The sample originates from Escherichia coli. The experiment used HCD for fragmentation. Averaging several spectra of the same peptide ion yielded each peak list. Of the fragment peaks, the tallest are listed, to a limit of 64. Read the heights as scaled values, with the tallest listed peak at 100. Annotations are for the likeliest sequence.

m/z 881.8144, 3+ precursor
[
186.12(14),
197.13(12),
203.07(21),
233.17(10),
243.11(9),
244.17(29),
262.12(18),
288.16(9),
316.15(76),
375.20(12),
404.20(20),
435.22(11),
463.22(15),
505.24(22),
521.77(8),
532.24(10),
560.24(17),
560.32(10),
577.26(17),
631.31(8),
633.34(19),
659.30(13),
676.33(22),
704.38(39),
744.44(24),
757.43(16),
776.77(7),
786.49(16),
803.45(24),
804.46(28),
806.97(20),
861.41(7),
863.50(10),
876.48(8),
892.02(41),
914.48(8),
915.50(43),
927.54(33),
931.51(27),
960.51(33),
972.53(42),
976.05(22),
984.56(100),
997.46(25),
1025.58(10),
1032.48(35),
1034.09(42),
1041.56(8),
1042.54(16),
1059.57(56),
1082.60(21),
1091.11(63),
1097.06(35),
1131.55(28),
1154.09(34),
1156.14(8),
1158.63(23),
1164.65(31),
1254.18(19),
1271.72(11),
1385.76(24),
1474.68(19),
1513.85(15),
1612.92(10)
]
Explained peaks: 244.17 is y_2 +PK, 404.20 is y_3 +C[+57.0215], 505.24 is y_4 +T, 633.34 is y_5 +K, 704.38 is y_6 +A, 803.45 is y_7 +V, 931.51 is y_8 +Q, 1059.57 is y_9 +Q, 1158.63 is y_10 +V, 1271.72 is y_11 +L, 1385.76 is y_12 +N, 1513.85 is y_13 +K, 757.43 is y_13(2+), 1612.92 is y_14 +V, 806.97 is y_14(2+), 863.50 is y_15(2+) +I, 892.02 is y_16(2+) +G, 927.54 is y_17(2+) +A, 984.56 is y_18(2+) +N, 1034.09 is y_19(2+) +V, 1091.11 is y_20(2+) +N, 1164.65 is y_21(2+) +F, 776.77 is y_21(3+), 203.07 is b_2 +SD, 316.15 is b_3 +L, 463.22 is b_4 +F, 577.26 is b_5 +N, 676.33 is b_6 +V, 861.41 is b_8 +NA, 914.48 is y_8-NH3, 1041.56 is y_9-H2O, 1042.54 is y_9-NH3, 521.77 is y_9-NH3(2+), 976.05 is y_18-NH3(2+), 1025.58 is y_19-NH3(2+), 1082.60 is y_20-NH3(2+), 1156.14 is y_21-NH3(2+), 560.24 is b_5-NH3, 659.30 is b_6-NH3, 288.16 is a_3, 435.22 is a_4, 243.11 is internal NAG, 262.12 is internal FN, 375.20 is internal LFN
Peptide matches:
* SDLFNVNAGIVKNLVQQVAKTC[+57.0215]PK	99%
Modifications: carbamidomethylation on C22
Chemical formula: C116H195N33O35S
Theoretical neutral mass: 2642.4214 Da
Explained intensity: 70%
Source protein: Malate dehydrogenase (mdh, P61889)
Taxon: Escherichia coli
Stretches of unproven order: S1-D2, P23-K24